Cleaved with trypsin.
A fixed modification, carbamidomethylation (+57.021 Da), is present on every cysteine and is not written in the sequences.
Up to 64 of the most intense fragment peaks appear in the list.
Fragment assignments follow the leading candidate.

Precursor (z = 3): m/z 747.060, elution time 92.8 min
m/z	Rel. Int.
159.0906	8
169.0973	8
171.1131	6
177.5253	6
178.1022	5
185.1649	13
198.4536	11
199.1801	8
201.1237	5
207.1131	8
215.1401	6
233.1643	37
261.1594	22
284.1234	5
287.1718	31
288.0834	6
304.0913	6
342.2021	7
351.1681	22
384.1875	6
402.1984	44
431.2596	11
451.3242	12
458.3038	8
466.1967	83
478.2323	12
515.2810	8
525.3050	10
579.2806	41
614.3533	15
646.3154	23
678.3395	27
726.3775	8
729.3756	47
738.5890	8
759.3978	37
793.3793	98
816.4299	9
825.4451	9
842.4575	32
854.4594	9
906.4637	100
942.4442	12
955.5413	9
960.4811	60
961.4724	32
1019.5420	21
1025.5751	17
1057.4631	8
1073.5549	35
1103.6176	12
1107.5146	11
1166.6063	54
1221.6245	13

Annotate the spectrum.
ion	m/z
y3+	351.1681
y4+	466.1967
y5+	579.2806
y6+	678.3395
y7+	793.3793
y8+	906.4637
y9+	1019.5420
y10+	1166.6063
b4+	478.2323
b6+	646.3154
b7+	759.3978
b8+	816.4299
b10+	960.4811
b11+	1073.5549
y3-CH4SO+	287.1718
y4-CH4SO+	402.1984
y5-CH4SO+	515.2810
y6-CH4SO+	614.3533
y7-CH4SO+	729.3756
y8-CH4SO+	842.4575
y9-CH4SO+	955.5413
a2+	207.1131
internal PA	169.0973
internal IG	171.1131
internal IF-CO	233.1643
internal IF	261.1594
internal DPA	284.1234
internal LLD	342.2021

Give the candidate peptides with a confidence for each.
SFKDPAIGSGIFLLDVLN[+0.9840]GM[+15.9949]K
Probability correct: 99%

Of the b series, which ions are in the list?
b4, b6, b7, b8, b10 and b11.

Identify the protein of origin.
Fimbrin (SMACR_06170, A0A8S8ZRL9), residues 563 to 583.

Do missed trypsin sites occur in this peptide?
Uncut after K3; total 1.